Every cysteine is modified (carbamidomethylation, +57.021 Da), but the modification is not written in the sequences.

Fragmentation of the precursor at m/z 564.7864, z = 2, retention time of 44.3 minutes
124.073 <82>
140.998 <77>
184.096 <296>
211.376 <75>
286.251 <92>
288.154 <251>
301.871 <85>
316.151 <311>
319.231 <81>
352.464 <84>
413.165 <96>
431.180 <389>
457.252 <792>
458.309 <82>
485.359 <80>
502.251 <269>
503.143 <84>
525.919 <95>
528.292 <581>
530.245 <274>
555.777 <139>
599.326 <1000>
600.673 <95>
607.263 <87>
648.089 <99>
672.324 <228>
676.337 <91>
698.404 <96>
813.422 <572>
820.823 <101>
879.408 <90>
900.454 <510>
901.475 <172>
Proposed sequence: K[Succinyl]SDVAAPQGR (0.99)
Precursor mass error: +1.0 ppm
Explained intensity: 74%
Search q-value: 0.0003
Observed mass: 1127.558 Da
Ions assigned: a2 at 288.154, b2 at 316.151, b3-H2O at 413.165, b3 at 431.180, y4 at 457.252, a4 at 502.251, y5 at 528.292, b4 at 530.245, precursor-H2O++ at 555.777, y6 at 599.326, b6 at 672.324, y7 at 698.404, y8 at 813.422, y9 at 900.454

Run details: The sample comes from Saccharomyces cerevisiae. Sample details: material: mitochondria (mitoplasts); genotype: wild type; extract: anti-succinyllysine enrichment. Peptides were generated by digestion with trypsin. Fragmentation by HCD; spectra measured on LTQ Orbitrap Elite.